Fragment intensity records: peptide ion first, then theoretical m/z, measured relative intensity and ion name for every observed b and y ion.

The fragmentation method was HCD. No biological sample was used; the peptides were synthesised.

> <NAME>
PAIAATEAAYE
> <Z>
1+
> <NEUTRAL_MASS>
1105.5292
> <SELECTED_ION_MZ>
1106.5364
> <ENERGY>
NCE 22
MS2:
169.097;20 (b2+), 282.181;50 (b3+)
353.218;100 (b4+), 424.255;180 (b5+)
525.303;160 (b6+), 654.346;360 (b7+)
725.383;610 (b8+), 754.325;50 (y7+)
796.420;1000 (b9+), 825.362;40 (y8+)
938.447;20 (y9+), 959.483;550 (b10+)

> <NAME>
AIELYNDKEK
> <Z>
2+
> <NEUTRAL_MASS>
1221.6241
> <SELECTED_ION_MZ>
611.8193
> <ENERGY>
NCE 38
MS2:
147.113;200 (y1+), 185.128;1000 (b2+)
276.155;150 (y2+), 314.171;370 (b3+)
398.695;40 (y6++), 404.250;260 (y3+)
427.255;30 (b4+), 455.237;30 (y7++)
519.277;210 (y4+), 519.759;30 (y8++)
633.320;310 (y5+), 796.384;500 (y6+)
909.468;290 (y7+), 1038.510;320 (y8+)

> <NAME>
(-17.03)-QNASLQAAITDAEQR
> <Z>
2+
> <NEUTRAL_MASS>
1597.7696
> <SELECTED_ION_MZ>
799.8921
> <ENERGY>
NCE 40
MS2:
175.119;960 (y1+), 226.082;380 (b2+)
297.119;550 (b3+), 303.178;710 (y2+)
384.151;760 (b4+), 432.220;110 (y3+)
497.235;180 (b5+), 503.257;1000 (y4+)
618.284;210 (y5+), 625.294;80 (b6+)
696.331;250 (b7+), 719.332;680 (y6+)
832.416;460 (y7+), 903.453;620 (y8+)
974.490;840 (y9+), 1102.549;360 (y10+)
1215.633;90 (y11+)

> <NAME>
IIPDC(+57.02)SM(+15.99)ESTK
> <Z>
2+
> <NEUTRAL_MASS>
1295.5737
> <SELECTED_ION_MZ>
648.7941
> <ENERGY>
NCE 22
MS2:
227.175;80 (b2+), 535.710;1000 (y9++)
592.252;10 (y10++), 1070.413;140 (y9+)

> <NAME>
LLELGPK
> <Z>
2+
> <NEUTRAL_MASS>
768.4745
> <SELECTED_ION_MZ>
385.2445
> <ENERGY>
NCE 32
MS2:
147.113;140 (y1+), 227.175;180 (b2+)
244.166;620 (y2+), 301.187;880 (y3+)
356.218;40 (b3+), 414.271;580 (y4+)
543.314;1000 (y5+), 656.398;1000 (y6+)

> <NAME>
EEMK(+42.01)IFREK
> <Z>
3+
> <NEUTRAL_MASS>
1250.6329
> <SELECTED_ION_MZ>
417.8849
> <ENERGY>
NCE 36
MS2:
147.113;410 (y1+), 290.166;100 (y4++)
346.708;40 (y5++), 431.761;200 (y6++)
432.257;250 (y3+), 497.281;40 (y7++)
579.325;1000 (y4+), 692.409;690 (y5+)
862.515;200 (y6+)

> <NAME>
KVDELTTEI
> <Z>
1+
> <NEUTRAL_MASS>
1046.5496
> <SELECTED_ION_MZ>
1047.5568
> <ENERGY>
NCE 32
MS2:
228.171;70 (b2+), 261.145;80 (y2+)
343.198;400 (b3+), 463.240;100 (y4+)
472.240;430 (b4+), 585.324;1000 (b5+)
686.372;670 (b6+), 787.420;530 (b7+)
916.462;830 (b8+)

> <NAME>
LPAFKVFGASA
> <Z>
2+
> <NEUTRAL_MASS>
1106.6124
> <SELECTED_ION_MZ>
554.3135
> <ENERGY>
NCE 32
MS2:
177.087;710 (y2+), 211.144;220 (b2+)
248.124;50 (y3+), 282.181;80 (b3+)
305.146;50 (y4+), 429.250;50 (b4+)
452.214;70 (y5+), 497.771;1000 (y10++)
509.790;30 (b10++), 551.282;80 (y6+)
557.345;30 (b5+), 656.413;60 (b6+)
679.377;150 (y7+), 803.481;50 (b7+)
826.446;410 (y8+), 860.503;50 (b8+)
897.483;590 (y9+), 931.540;120 (b9+)
994.536;280 (y10+), 1018.572;30 (b10+)

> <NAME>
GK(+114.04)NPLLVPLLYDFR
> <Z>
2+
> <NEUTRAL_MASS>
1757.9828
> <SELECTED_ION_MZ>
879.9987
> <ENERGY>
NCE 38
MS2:
175.119;100 (y1+), 300.167;190 (b2+)
322.187;690 (y2+), 414.210;230 (b3+)
437.214;40 (y3+), 600.278;50 (y4+)
624.346;40 (b5+), 713.362;50 (y5+)
737.430;40 (b6+), 826.446;30 (y6+)
836.499;40 (b7+), 923.499;1000 (y7+)
1022.567;420 (y8+), 1135.651;330 (y9+)
1248.735;80 (y10+), 1345.788;790 (y11+)
1459.831;190 (y12+)

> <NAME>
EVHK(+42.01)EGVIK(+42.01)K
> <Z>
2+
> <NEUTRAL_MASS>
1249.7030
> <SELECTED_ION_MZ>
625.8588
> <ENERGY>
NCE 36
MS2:
147.113;270 (y1+), 229.118;10 (b2+)
317.218;1000 (y2+), 366.177;300 (b3+)
430.302;230 (y3+), 511.803;500 (y8++)
529.371;10 (y4+), 536.283;190 (b4+)
561.338;30 (y9++), 586.392;200 (y5+)
665.325;140 (b5+), 715.435;240 (y6+)
722.347;230 (b6+), 821.415;340 (b7+)
885.540;340 (y7+), 934.499;130 (b8+)
1022.599;120 (y8+)

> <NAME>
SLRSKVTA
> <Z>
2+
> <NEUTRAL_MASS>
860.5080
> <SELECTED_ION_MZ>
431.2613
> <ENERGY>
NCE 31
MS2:
191.103;1000 (y2+), 201.123;160 (b2+)
286.679;60 (b5++), 336.214;440 (b6++)
357.224;150 (b3+), 386.737;300 (b7++)
444.257;50 (b4+), 572.352;960 (b5+)
661.399;90 (y6+), 671.420;690 (b6+)

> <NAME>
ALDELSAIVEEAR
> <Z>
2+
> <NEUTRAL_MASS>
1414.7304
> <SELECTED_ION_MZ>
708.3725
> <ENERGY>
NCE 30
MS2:
175.119;40 (y1+), 185.128;180 (b2+)
246.156;90 (y2+), 300.155;240 (b3+)
375.199;70 (y3+), 429.198;280 (b4+)
504.241;150 (y4+), 542.282;50 (b5+)
603.310;340 (y5+), 629.314;40 (b6+)
700.351;50 (b7+), 716.394;330 (y6+)
787.431;350 (y7+), 813.435;20 (b8+)
874.463;1000 (y8+), 987.547;300 (y9+)
1116.589;120 (y10+), 1231.616;280 (y11+)

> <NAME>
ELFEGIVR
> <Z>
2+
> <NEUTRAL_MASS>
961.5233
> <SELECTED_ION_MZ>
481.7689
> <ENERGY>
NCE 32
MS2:
175.119;170 (y1+), 243.134;170 (b2+)
274.187;160 (y2+), 360.706;50 (y6++)
387.271;60 (y3+), 390.202;10 (b3+)
444.293;1000 (y4+), 573.336;680 (y5+)
720.404;730 (y6+), 833.488;20 (y7+)